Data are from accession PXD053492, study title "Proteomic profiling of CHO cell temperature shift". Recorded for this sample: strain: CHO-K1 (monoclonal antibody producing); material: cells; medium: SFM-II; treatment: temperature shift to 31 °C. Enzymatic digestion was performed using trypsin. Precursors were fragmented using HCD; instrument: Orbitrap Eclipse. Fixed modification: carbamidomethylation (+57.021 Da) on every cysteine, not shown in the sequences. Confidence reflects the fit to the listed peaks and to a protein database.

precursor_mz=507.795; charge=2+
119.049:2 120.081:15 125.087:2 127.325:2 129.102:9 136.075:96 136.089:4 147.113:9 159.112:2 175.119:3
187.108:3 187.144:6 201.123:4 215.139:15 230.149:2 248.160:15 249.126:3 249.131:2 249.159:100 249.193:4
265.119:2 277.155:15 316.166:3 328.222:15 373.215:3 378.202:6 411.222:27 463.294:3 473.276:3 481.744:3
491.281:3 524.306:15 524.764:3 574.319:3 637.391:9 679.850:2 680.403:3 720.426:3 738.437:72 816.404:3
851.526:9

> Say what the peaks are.
147.113 = y1 +K | 248.160 = y2 +T | 411.222 = y3 +Y | 524.306 = y4 +I | 637.391 = y5 +L | 738.437 = y6 +T | 851.526 = y7 +I | 277.155 = b2 +YI | 378.202 = b3 +T | 491.281 = b4 +L | 129.102 = y1-H2O | 230.149 = y2-H2O | 720.426 = y6-H2O | 473.276 = b4-H2O | 249.159 = a2 | 187.144 = internal IT-CO | 215.139 = internal IT | 265.119 = internal YT | 328.222 = internal ITL | 136.075 = immonium Y

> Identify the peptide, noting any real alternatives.
YITLIYTK
Estimated confidence: firm, 99%

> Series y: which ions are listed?
y1, y2, y3, y4, y5, y6 and y7.

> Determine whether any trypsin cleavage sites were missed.
No site was missed.

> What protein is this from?
Glutathione S-transferase (I79_018157, G3I3Y6), residues 115 to 122 (not unique: other genes encoding it, 1).

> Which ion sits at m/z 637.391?
mz=637.391; ion=y5; description=the last 5 residues (LIYTK), charge 1+